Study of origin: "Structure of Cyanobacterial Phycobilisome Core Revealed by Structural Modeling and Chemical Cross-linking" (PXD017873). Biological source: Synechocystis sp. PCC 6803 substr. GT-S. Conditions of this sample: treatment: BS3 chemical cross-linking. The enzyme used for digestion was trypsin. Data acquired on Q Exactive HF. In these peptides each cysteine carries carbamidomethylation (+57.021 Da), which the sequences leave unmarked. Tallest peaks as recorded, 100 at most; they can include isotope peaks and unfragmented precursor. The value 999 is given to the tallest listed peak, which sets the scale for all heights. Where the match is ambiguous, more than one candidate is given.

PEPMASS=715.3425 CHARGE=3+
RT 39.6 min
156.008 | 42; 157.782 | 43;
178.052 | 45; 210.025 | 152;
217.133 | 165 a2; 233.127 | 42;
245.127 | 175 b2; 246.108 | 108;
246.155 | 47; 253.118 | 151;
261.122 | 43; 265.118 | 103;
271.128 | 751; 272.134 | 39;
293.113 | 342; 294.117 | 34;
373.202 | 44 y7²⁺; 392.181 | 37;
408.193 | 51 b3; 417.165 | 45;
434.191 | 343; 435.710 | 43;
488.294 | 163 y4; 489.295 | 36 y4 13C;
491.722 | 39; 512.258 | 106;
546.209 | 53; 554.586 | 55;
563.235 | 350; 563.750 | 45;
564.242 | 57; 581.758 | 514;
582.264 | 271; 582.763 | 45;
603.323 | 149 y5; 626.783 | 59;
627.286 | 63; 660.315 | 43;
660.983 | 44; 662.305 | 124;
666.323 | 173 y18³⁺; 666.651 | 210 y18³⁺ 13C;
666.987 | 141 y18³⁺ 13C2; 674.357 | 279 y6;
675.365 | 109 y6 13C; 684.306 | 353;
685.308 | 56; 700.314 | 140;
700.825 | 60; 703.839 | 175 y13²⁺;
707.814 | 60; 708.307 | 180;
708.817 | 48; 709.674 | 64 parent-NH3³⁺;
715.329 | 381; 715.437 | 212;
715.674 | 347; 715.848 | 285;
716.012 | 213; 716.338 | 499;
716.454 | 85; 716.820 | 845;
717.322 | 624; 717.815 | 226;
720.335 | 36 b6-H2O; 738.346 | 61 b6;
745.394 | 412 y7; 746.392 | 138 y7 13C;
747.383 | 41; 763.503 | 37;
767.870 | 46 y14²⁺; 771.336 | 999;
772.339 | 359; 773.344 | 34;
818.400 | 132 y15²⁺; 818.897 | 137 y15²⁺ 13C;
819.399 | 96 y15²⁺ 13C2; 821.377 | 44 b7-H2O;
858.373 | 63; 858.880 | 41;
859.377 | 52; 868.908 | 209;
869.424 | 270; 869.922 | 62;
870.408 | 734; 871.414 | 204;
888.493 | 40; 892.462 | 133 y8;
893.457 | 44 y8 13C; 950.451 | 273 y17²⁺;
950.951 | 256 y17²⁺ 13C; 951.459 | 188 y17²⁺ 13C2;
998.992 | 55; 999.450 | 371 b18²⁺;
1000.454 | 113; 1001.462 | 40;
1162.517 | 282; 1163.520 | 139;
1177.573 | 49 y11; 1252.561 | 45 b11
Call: FPYTTQTQGNNFAADQRGK
Confidence: 0.99
Molecular formula: C93H138N28O31; Theoretical neutral mass: 2143.0083 Da; Mass error: -1.2 ppm; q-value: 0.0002; Protein match: C-phycocyanin alpha subunit (cpcA, Q54715); Protein positions: 63-81; Protein's organism: Synechocystis sp.